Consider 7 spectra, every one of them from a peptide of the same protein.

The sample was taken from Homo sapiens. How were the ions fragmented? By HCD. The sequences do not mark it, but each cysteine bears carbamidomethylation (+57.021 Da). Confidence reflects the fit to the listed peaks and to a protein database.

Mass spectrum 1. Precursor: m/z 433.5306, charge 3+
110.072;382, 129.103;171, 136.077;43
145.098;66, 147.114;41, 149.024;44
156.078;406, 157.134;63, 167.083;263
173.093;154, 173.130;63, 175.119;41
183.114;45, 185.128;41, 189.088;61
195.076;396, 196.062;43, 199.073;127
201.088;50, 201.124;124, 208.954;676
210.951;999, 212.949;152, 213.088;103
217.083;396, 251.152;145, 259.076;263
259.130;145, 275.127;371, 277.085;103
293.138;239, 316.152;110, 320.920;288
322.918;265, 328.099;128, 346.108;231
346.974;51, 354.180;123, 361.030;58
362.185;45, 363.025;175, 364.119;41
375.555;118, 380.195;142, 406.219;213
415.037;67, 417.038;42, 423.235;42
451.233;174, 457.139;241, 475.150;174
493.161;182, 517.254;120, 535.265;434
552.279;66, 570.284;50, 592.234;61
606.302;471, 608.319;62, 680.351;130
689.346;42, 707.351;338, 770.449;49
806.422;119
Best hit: EM(+15.99)SEVTAELHH [99%]
Fragment matches:
110.072;382 immonium H, 129.103;171 ?, 136.077;43 ?
145.098;66 ?, 147.114;41 ?, 149.024;44 ?
156.078;406 y1, 157.134;63 ?, 167.083;263 ?
173.093;154 ?, 173.130;63 ?, 175.119;41 ?
183.114;45 ?, 185.128;41 ?, 189.088;61 ?
195.076;396 ?, 196.062;43 ?, 199.073;127 ?
201.088;50 ?, 201.124;124 ?, 208.954;676 ?
210.951;999 ?, 212.949;152 ?, 213.088;103 b2-CH4SO
217.083;396 ?, 251.152;145 ?, 259.076;263 b2-H2O
259.130;145 y4-H2O++, 275.127;371 y2-H2O, 277.085;103 b2
293.138;239 y2, 316.152;110 internal-SEV, 320.920;288 ?
322.918;265 ?, 328.099;128 ?, 346.108;231 b3-H2O
346.974;51 ?, 354.180;123 y6++, 361.030;58 ?
362.185;45 internal-ELH-H2O, 363.025;175 ?, 364.119;41 b3
375.555;118 ?, 380.195;142 internal-ELH, 406.219;213 y3
415.037;67 ?, 417.038;42 ?, 423.235;42 ?
451.233;174 internal-AELH, 457.139;241 ?, 475.150;174 b4-H2O
493.161;182 b4, 517.254;120 y4-H2O, 535.265;434 y4
552.279;66 ?, 570.284;50 ?, 592.234;61 b5
606.302;471 y5, 608.319;62 ?, 680.351;130 ?
689.346;42 y6-H2O, 707.351;338 y6, 770.449;49 ?
806.422;119 y7

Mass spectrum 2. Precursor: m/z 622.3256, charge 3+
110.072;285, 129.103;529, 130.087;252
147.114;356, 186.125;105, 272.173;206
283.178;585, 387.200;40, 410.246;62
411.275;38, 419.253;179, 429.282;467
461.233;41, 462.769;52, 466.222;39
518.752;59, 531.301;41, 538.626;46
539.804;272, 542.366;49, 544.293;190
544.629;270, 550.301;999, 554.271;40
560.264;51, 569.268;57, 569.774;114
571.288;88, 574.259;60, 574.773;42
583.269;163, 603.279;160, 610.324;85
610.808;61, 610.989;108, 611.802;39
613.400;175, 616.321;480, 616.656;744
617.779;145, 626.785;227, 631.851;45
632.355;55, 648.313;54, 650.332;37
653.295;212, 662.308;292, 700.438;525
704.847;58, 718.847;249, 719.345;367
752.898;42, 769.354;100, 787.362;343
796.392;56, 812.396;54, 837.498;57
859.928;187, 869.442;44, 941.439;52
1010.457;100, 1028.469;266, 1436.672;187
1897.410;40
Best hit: TDTREPSPGSHSALPGKK [99%]
Fragment matches:
110.072;285 immonium H, 129.103;529 y1-H2O, 130.087;252 y1-NH3
147.114;356 y1, 186.125;105 internal-GK, 272.173;206 ?
283.178;585 internal-PGK, 387.200;40 internal-TRE, 410.246;62 y8-H2O++
411.275;38 y4-H2O, 419.253;179 y8++, 429.282;467 y4
461.233;41 ?, 462.769;52 y9++, 466.222;39 ?
518.752;59 ?, 531.301;41 y11-NH3++, 538.626;46 ?
539.804;272 y11++, 542.366;49 y5, 544.293;190 ?
544.629;270 ?, 550.301;999 y16+++, 554.271;40 ?
560.264;51 ?, 569.268;57 ?, 569.774;114 ?
571.288;88 ?, 574.259;60 b11-H2O++, 574.773;42 ?
583.269;163 b11++, 603.279;160 b5, 610.324;85 ?
610.808;61 ?, 610.989;108 ?, 611.802;39 ?
613.400;175 y6, 616.321;480 precursor-H2O+++, 616.656;744 precursor-NH3+++
617.779;145 b12-H2O++, 626.785;227 b12++, 631.851;45 y13++
632.355;55 y13++ iso1, 648.313;54 ?, 650.332;37 ?
653.295;212 b13-H2O++, 662.308;292 b13++, 700.438;525 y7
704.847;58 ?, 718.847;249 b14++, 719.345;367 b14++ iso1
752.898;42 ?, 769.354;100 b7-H2O, 787.362;343 b7
796.392;56 ?, 812.396;54 ?, 837.498;57 y8
859.928;187 b17++, 869.442;44 ?, 941.439;52 b9
1010.457;100 b10-H2O, 1028.469;266 b10, 1436.672;187 b14
1897.410;40 ?

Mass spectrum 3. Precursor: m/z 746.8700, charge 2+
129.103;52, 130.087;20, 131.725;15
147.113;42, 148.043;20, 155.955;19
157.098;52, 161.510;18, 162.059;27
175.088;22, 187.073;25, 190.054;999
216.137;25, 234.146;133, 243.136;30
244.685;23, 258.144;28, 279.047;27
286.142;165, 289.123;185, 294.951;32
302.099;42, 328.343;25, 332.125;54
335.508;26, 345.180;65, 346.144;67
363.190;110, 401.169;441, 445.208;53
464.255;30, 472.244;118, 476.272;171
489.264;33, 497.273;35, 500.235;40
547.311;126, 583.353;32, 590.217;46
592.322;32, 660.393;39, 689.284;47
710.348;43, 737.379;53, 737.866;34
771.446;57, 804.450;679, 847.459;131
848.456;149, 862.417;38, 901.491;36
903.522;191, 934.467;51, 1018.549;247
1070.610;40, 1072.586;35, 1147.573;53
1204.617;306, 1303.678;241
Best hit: (+42.01)-M(+15.99)VGEDVGSLALESK [99%]
Fragment matches:
129.103;52 y1-H2O, 130.087;20 y1-NH3, 131.725;15 ?
147.113;42 y1, 148.043;20 ?, 155.955;19 ?
157.098;52 internal-VG, 161.510;18 ?, 162.059;27 a1
175.088;22 ?, 187.073;25 internal-GE, 190.054;999 b1
216.137;25 y2-H2O, 234.146;133 y2, 243.136;30 internal-LE
244.685;23 ?, 258.144;28 internal-GSL, 279.047;27 ?
286.142;165 internal-VGE, 289.123;185 b2, 294.951;32 ?
302.099;42 internal-GED, 328.343;25 ?, 332.125;54 ?
335.508;26 ?, 345.180;65 y3-H2O, 346.144;67 b3
363.190;110 y3, 401.169;441 internal-VGED, 445.208;53 ?
464.255;30 ?, 472.244;118 ?, 476.272;171 y4
489.264;33 ?, 497.273;35 ?, 500.235;40 ?
547.311;126 y5, 583.353;32 ?, 590.217;46 b5
592.322;32 ?, 660.393;39 y6, 689.284;47 b6
710.348;43 ?, 737.379;53 ?, 737.866;34 precursor-H2O++
771.446;57 ?, 804.450;679 y8, 847.459;131 ?
848.456;149 ?, 862.417;38 ?, 901.491;36 ?
903.522;191 y9, 934.467;51 ?, 1018.549;247 y10
1070.610;40 ?, 1072.586;35 ?, 1147.573;53 y11
1204.617;306 y12, 1303.678;241 y13

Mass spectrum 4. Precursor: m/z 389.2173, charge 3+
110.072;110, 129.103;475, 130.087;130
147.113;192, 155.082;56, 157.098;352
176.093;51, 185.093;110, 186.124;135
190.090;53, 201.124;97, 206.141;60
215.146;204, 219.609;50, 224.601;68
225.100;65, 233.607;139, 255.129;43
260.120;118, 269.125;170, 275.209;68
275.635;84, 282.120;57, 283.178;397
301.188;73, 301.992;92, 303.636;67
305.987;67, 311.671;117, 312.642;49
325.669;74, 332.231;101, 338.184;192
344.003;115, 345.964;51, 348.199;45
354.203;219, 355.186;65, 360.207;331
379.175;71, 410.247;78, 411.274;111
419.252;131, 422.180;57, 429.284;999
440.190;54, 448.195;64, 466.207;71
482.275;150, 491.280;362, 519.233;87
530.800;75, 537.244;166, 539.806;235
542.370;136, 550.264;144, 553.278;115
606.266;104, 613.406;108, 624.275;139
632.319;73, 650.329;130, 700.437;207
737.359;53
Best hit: SPGSHSALPGKK [99%]
Fragment matches:
110.072;110 immonium H, 129.103;475 y1-H2O, 130.087;130 y1-NH3
147.113;192 y1, 155.082;56 internal-PG, 157.098;352 a2
176.093;51 ?, 185.093;110 b2, 186.124;135 internal-GK
190.090;53 ?, 201.124;97 ?, 206.141;60 ?
215.146;204 y4++, 219.609;50 ?, 224.601;68 b5-H2O++
225.100;65 internal-SH, 233.607;139 b5++, 255.129;43 ?
260.120;118 ?, 269.125;170 ?, 275.209;68 y2
275.635;84 ?, 282.120;57 internal-GSH, 283.178;397 internal-PGK
301.188;73 ?, 301.992;92 ?, 303.636;67 b7-H2O++
305.987;67 ?, 311.671;117 ?, 312.642;49 b7++
325.669;74 ?, 332.231;101 y3, 338.184;192 ?
344.003;115 ?, 345.964;51 ?, 348.199;45 ?
354.203;219 ?, 355.186;65 ?, 360.207;331 y11+++
379.175;71 internal-PGSH, 410.247;78 y8-H2O++, 411.274;111 y4-H2O
419.252;131 y8++, 422.180;57 ?, 429.284;999 y4
440.190;54 ?, 448.195;64 b5-H2O, 466.207;71 b5
482.275;150 y10-H2O++, 491.280;362 y10++, 519.233;87 ?
530.800;75 y11-H2O++, 537.244;166 internal-PGSHSA, 539.806;235 y11++
542.370;136 y5, 550.264;144 ?, 553.278;115 ?
606.266;104 b7-H2O, 613.406;108 y6, 624.275;139 b7
632.319;73 ?, 650.329;130 ?, 700.437;207 y7
737.359;53 b8

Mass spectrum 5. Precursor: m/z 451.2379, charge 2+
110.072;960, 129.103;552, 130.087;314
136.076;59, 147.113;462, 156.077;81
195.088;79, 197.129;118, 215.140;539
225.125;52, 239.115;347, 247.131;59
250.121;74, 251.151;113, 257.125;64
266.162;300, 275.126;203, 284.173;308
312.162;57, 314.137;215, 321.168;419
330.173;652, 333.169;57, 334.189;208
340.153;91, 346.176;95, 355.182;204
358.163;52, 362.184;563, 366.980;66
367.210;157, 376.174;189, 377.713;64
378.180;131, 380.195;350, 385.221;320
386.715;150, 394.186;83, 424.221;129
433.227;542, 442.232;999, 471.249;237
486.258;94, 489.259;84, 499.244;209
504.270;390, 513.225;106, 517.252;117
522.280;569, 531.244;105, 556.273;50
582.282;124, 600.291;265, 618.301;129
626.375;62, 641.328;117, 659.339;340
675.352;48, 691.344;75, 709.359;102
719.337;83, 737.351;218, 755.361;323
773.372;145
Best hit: ELHHTHK [99%]
Fragment matches:
110.072;960 immonium H, 129.103;552 y1-H2O, 130.087;314 y1-NH3
136.076;59 ?, 147.113;462 y1, 156.077;81 ?
195.088;79 ?, 197.129;118 ?, 215.140;539 a2
225.125;52 b2-H2O, 239.115;347 internal-HT, 247.131;59 internal-HH-CO
250.121;74 ?, 251.151;113 internal-LH, 257.125;64 ?
266.162;300 y2-H2O, 275.126;203 internal-HH, 284.173;308 y2
312.162;57 ?, 314.137;215 ?, 321.168;419 y5-H2O++
330.173;652 y5++, 333.169;57 ?, 334.189;208 ?
340.153;91 ?, 346.176;95 ?, 355.182;204 ?
358.163;52 internal-HHT-H2O, 362.184;563 b3-H2O, 366.980;66 ?
367.210;157 y3-H2O, 376.174;189 internal-HHT, 377.713;64 y6-H2O++
378.180;131 b6++, 380.195;350 b3, 385.221;320 y3
386.715;150 y6++, 394.186;83 ?, 424.221;129 ?
433.227;542 ?, 442.232;999 precursor-H2O++, 471.249;237 ?
486.258;94 ?, 489.259;84 a4, 499.244;209 b4-H2O
504.270;390 y4-H2O, 513.225;106 ?, 517.252;117 b4
522.280;569 y4, 531.244;105 ?, 556.273;50 ?
582.282;124 ?, 600.291;265 b5-H2O, 618.301;129 b5
626.375;62 ?, 641.328;117 y5-H2O, 659.339;340 y5
675.352;48 ?, 691.344;75 ?, 709.359;102 ?
719.337;83 ?, 737.351;218 b6-H2O, 755.361;323 b6
773.372;145 ?

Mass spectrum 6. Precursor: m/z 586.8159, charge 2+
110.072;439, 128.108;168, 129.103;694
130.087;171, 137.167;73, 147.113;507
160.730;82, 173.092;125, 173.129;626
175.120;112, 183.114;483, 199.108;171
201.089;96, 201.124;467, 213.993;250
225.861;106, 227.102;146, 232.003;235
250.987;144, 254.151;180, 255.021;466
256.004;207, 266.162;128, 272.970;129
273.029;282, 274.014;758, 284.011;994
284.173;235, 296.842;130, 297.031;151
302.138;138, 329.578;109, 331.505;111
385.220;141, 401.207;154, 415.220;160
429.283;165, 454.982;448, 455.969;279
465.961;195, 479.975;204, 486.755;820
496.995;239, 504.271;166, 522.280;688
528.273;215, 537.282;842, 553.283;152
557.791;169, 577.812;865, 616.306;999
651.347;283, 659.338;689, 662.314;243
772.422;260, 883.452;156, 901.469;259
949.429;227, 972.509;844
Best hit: VTAELHHTHK [99%]
Fragment matches:
110.072;439 immonium H, 128.108;168 ?, 129.103;694 y1-H2O
130.087;171 y1-NH3, 137.167;73 ?, 147.113;507 y1
160.730;82 ?, 173.092;125 internal-TA, 173.129;626 a2
175.120;112 ?, 183.114;483 b2-H2O, 199.108;171 ?
201.089;96 internal-AE, 201.124;467 b2, 213.993;250 ?
225.861;106 ?, 227.102;146 ?, 232.003;235 ?
250.987;144 ?, 254.151;180 b3-H2O, 255.021;466 ?
256.004;207 ?, 266.162;128 y2-H2O, 272.970;129 ?
273.029;282 ?, 274.014;758 ?, 284.011;994 ?
284.173;235 y2, 296.842;130 ?, 297.031;151 ?
302.138;138 internal-TAE, 329.578;109 ?, 331.505;111 ?
385.220;141 y3, 401.207;154 b4, 415.220;160 internal-TAEL
429.283;165 ?, 454.982;448 ?, 455.969;279 ?
465.961;195 ?, 479.975;204 ?, 486.755;820 y8++
496.995;239 ?, 504.271;166 y4-H2O, 522.280;688 y4
528.273;215 y9-H2O++, 537.282;842 y9++, 553.283;152 ?
557.791;169 ?, 577.812;865 precursor-H2O++, 616.306;999 ?
651.347;283 b6, 659.338;689 y5, 662.314;243 ?
772.422;260 y6, 883.452;156 y7-H2O, 901.469;259 y7
949.429;227 ?, 972.509;844 y8

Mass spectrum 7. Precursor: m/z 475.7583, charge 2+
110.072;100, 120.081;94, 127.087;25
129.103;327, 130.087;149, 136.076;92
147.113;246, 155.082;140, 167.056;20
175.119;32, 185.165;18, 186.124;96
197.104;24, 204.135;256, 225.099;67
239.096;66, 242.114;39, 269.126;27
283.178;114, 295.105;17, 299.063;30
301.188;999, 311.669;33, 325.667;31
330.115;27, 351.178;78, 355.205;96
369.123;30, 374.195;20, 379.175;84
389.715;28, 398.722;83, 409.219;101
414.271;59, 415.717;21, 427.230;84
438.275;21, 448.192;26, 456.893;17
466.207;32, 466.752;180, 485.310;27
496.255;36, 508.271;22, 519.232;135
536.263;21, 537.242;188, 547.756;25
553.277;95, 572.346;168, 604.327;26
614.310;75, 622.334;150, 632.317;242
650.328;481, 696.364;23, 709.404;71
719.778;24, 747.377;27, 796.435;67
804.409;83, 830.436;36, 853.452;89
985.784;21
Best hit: PGSHSALPGK [99%]
Fragment matches:
110.072;100 immonium H, 120.081;94 ?, 127.087;25 a2
129.103;327 y1-H2O, 130.087;149 y1-NH3, 136.076;92 ?
147.113;246 y1, 155.082;140 b2, 167.056;20 ?
175.119;32 ?, 185.165;18 ?, 186.124;96 y2-H2O
197.104;24 internal-SH-CO, 204.135;256 y2, 225.099;67 internal-SH
239.096;66 ?, 242.114;39 b3, 269.126;27 b6++
283.178;114 y3-H2O, 295.105;17 ?, 299.063;30 ?
301.188;999 y3, 311.669;33 ?, 325.667;31 b7++
330.115;27 ?, 351.178;78 a4, 355.205;96 y7++
369.123;30 ?, 374.195;20 b8++, 379.175;84 b4
389.715;28 y8-H2O++, 398.722;83 y8++, 409.219;101 internal-HSAL
414.271;59 y4, 415.717;21 ?, 427.230;84 y9++
438.275;21 ?, 448.192;26 b5-H2O, 456.893;17 ?
466.207;32 b5, 466.752;180 precursor-H2O++, 485.310;27 y5
496.255;36 ?, 508.271;22 ?, 519.232;135 b6-H2O
536.263;21 ?, 537.242;188 b6, 547.756;25 ?
553.277;95 ?, 572.346;168 y6, 604.327;26 ?
614.310;75 ?, 622.334;150 a7, 632.317;242 b7-H2O
650.328;481 b7, 696.364;23 ?, 709.404;71 y7
719.778;24 ?, 747.377;27 b8, 796.435;67 y8
804.409;83 b9, 830.436;36 ?, 853.452;89 y9
985.784;21 ?

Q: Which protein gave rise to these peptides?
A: Centrosomal protein of 72 kDa (CEP72, Q9P209).

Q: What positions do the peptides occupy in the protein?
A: TDTREPSPGSHSALPGKK (398-415), SPGSHSALPGKK (404-415), PGSHSALPGK (405-414), MVGEDVGSLALESK (469-482), EMSEVTAELHH (498-508), VTAELHHTHK (502-511), ELHHTHK (505-511).

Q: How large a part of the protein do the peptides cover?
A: 46 of 647 residues, which is 7%.